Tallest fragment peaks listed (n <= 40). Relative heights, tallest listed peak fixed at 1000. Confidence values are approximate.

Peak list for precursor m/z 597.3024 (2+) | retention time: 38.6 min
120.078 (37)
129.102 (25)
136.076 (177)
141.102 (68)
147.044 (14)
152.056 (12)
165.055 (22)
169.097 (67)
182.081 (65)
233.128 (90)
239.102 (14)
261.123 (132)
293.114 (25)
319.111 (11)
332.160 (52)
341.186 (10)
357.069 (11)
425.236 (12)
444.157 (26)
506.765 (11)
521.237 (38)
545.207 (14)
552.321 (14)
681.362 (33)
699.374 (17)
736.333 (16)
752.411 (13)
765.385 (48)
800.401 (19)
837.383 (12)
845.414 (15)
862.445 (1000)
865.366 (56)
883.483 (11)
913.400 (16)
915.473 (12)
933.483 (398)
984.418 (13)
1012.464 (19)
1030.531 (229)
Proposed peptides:
* YPAPGRLQEY | firm, 99%
Modifications: none
Error: +2.2 ppm
Matched intensity: 84%
Bonds covered: 6 of 9
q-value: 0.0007
Taxon: Homo sapiens
Order not shown by the fragments: G5-Q8
Fragment ions: 136.076: imm Y | 141.102: int(PA-CO) | 169.097: int(PA) | 182.081: y1 | 233.128: a2 | 261.123: b2 | 293.114: y2-H2O | 332.160: b3 | 506.765: b9^2+ | 765.385: y6 | 845.414: y7-NH3 | 862.445: y7 | 883.483: b8 | 915.473: y8-H2O | 933.483: y8 | 1030.531: y9

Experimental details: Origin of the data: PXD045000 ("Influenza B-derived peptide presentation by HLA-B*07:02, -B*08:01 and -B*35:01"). Sample organism: Homo sapiens. Recorded for this sample: strain: C1R.B*35:01; material: B-lymphoblastoid cells; genotype: transfected with HLA-B*35:01; treatment: uninfected; extract: HLA class I peptides immunopurified with W6/32 antibody; fraction: pool 4. The workflow contained no protease digestion step. Instrument = Q Exactive.